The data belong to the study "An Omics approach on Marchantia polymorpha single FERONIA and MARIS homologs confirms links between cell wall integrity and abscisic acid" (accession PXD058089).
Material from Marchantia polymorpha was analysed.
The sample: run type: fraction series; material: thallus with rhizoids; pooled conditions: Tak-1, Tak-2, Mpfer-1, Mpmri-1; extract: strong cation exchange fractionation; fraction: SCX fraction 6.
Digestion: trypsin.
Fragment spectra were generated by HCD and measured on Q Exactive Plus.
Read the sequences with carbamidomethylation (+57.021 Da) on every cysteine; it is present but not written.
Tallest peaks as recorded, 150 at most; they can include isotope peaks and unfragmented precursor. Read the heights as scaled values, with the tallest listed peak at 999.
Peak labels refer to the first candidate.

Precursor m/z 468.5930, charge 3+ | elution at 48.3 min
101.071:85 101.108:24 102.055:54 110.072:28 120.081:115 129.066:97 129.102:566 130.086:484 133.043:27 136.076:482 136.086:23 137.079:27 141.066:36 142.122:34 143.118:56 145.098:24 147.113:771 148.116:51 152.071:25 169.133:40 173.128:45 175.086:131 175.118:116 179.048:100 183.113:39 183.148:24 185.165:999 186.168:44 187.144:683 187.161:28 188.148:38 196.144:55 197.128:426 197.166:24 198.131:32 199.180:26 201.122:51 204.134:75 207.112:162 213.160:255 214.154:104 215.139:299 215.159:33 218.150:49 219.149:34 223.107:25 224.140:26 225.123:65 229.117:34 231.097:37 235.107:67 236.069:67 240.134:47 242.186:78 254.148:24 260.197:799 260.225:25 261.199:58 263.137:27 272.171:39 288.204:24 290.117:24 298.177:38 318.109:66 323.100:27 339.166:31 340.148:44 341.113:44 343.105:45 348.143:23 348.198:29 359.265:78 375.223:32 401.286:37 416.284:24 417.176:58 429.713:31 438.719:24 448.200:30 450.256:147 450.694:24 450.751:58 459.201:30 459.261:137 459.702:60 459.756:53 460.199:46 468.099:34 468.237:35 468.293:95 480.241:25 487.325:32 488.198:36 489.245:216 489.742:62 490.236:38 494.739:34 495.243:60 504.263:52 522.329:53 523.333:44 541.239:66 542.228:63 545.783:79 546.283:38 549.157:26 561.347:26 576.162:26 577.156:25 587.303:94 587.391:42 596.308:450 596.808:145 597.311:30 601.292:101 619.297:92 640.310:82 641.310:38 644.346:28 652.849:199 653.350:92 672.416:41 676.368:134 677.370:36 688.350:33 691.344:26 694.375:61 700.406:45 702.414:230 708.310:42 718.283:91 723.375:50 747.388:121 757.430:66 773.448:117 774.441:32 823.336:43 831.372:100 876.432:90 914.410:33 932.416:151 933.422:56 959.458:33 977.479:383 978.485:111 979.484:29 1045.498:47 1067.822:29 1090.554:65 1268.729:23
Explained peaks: 147.11 is y1, 260.20 is y2, 375.22 is y3, 504.26 is y4, 619.30 is y5, 747.39 is y6, 876.43 is y7, 438.72 is y7++, 977.48 is y8, 489.25 is y8++, 1090.55 is y9, 545.78 is y9++, 596.31 is y10++, 652.85 is y11++, 213.16 is b2, 450.75 is b8++, 129.10 is y1-H2O, 130.09 is y1-NH3, 242.19 is y2-H2O, 429.71 is y7-H2O++, 959.46 is y8-H2O, 480.24 is y8-H2O++, 587.30 is y10-H2O++, 185.17 is a2, 187.14 is int(IT-CO), 197.13 is int(IT-H2O), 201.12 is int(DL-CO), 215.14 is int(IT), 229.12 is int(DL), 231.10 is int(TE), 488.20 is int(KDED), 101.11 is imm. K, 102.06 is imm. E, 148.12 is y1 iso1, 186.17 is a2 iso1, 188.15 is int(IT-CO) iso1, 198.13 is int(IT-H2O) iso1, 261.20 is y2 iso1, 489.74 is y8++ iso1, 546.28 is y9++ iso1, 596.81 is y10++ iso1, 597.31 is y10++ iso2, 653.35 is y11++ iso1, 978.49 is y8 iso1, 979.48 is y8 iso2
ID: VITLTEKDEDLK
Certainty: 99%
Mods: none | Formula: C61H106N14O23 | Monoisotopic mass: 1402.7555 Da | Error: +1.2 ppm | Intensity explained: 58% | Bond coverage: 11 of 11 | Neutral mass: 1402.757 Da